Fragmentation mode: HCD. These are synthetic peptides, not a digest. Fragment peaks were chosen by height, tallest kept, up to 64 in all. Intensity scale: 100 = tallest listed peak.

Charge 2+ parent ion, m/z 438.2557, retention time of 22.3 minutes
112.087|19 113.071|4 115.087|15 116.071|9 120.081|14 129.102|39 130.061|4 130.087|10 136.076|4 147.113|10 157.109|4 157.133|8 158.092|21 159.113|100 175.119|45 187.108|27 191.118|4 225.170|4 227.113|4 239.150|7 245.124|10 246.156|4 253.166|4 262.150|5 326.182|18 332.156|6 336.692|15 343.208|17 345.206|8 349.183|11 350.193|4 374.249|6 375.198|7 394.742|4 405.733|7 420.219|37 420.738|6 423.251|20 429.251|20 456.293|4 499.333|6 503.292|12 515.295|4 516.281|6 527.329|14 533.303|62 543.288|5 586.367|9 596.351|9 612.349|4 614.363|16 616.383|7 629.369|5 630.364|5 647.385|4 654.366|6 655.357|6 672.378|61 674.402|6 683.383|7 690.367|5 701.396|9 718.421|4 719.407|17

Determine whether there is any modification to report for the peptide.
No.

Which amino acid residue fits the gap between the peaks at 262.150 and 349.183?
Between the peaks lies a gap of 87.033, matching serine (S), for which the residue mass is 87.032.

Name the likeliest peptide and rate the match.
SVRLASSR
Probability: 99%

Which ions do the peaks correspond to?
175.119 -> y1; 262.150 -> y2; 349.183 -> y3; 420.219 -> y4; 533.303 -> y5; 345.206 -> y6++; 394.742 -> y7++; 187.108 -> b2; 343.208 -> b3; 456.293 -> b4; 527.329 -> b5; 614.363 -> b6; 701.396 -> b7; 157.109 -> y1-H2O; 158.092 -> y1-NH3; 245.124 -> y2-NH3; 332.156 -> y3-NH3; 515.295 -> y5-H2O; 516.281 -> y5-NH3; 672.378 -> y6-NH3; 336.692 -> y6-NH3++; 326.182 -> b3-NH3; 596.351 -> b6-H2O; 683.383 -> b7-H2O; 159.113 -> a2; 499.333 -> a5; 586.367 -> a6; 429.251 -> p-H2O++; 112.087 -> Imm-R-NH3

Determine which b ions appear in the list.
b2, b3, b4, b5, b6 and b7.

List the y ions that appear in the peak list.
y1, y2, y3, y4, y5, y6 and y7.

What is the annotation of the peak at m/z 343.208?
Ion b3 is the peak at m/z 343.208: the first 3 residues (SVR), charge 1+.